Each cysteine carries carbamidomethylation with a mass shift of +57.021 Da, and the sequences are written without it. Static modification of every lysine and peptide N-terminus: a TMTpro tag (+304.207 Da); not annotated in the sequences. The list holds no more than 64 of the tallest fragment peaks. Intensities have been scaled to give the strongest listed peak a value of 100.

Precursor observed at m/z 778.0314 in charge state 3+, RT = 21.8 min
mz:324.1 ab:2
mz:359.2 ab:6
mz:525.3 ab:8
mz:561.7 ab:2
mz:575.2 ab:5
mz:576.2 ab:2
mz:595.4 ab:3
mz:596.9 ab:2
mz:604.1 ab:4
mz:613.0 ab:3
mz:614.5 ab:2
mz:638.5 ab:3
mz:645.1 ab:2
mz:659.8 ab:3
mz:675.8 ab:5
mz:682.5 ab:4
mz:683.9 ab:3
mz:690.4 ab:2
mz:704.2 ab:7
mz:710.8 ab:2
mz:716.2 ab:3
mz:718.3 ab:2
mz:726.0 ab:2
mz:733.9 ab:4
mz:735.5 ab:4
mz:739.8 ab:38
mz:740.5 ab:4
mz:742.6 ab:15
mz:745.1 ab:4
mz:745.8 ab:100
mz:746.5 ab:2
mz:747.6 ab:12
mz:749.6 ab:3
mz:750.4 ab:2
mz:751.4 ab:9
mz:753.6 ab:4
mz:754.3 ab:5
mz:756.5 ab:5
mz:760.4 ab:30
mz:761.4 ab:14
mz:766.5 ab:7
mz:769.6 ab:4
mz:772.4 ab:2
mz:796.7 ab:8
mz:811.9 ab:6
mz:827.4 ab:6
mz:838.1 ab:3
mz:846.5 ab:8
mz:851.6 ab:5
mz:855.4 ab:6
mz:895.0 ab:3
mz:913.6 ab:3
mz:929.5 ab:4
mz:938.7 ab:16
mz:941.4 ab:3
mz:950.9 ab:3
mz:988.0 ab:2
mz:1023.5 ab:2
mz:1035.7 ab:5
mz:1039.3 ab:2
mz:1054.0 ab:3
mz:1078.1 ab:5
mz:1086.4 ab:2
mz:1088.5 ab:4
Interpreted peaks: 359.2: y3+ +PSR | 1039.3: y10+ | 690.4: b4+ | 827.4: b5+ +H | 747.6: b13++ | 525.3: y5-H3PO4+ | 740.5: y7-H3PO4+ | 938.7: b17-H3PO4++ | 745.8: p-H3PO4+++
Possible peptides:
#1 QSLGHGQHGSGSGQSPS[Phospho]PSR (likely)
#2 QSLGHGQHGSGSGQS[Phospho]PSPSR (unlikely)
These differ only in where the modification sits.
Source protein: Hornerin (HRNR, Q86YZ3) | Species: Homo sapiens

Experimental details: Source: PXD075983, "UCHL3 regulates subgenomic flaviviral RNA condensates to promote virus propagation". Source species: Homo sapiens. Conditions of this sample: strain: HEK293; material: streptavidin pulldown of cell lysate; extract: biotinylated proteins (BASU proximity labelling, streptavidin enrichment); mixed conditions: ZIKV sfRNA-BoxB or control RNA motif, Zika virus or mock infection. Enzyme: trypsin. Setup: Q Exactive HF, CID. MS2 resolution: low (0.5 m/z tolerance).